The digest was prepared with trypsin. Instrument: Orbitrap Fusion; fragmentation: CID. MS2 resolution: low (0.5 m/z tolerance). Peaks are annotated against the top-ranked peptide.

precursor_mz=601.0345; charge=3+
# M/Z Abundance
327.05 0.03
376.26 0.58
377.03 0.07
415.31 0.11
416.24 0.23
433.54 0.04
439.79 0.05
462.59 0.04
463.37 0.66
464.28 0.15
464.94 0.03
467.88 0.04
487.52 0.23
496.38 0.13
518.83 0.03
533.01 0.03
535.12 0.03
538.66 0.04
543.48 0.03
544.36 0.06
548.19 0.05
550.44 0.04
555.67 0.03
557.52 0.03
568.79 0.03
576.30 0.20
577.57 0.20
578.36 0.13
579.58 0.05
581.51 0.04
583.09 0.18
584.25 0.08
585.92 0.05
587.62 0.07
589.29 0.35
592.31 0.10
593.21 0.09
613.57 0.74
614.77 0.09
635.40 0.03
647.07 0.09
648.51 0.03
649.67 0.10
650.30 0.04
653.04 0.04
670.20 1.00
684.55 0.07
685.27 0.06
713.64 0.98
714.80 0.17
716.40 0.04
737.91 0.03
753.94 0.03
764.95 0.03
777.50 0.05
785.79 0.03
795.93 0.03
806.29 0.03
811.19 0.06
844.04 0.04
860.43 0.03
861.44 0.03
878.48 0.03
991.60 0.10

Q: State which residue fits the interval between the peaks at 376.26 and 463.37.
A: Gap: 87.11 | Match: serine (S) | Residue mass: 87.03

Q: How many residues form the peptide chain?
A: Length: 12 residues.

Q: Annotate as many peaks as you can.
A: y1 +K(+229.16) = 376.26, y2 +S = 463.37, y3 +L = 576.30, b3 +(+229.16)-LSL = 543.48, b5 +AY = 777.50, b6 +T = 878.48, b7 +L = 991.60, b7 2+ = 496.38, b9 2+ +YA = 613.57, b10 2+ +L = 670.20, b11 2+ +S = 713.64, b7-H2O 2+ = 487.52, y2 isotope = 464.28

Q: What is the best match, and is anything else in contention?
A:
* (+229.16)-LSLAYTLYALSK(+229.16) (confidence 99%)

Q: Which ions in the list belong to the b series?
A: b3, b5, b6, b7, b9, b10 and b11.

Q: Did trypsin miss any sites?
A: There are none.

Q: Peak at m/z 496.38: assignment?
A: The ion b7 2+ accounts for m/z 496.38: the first 7 residues (LSLAYTL), charge 2+.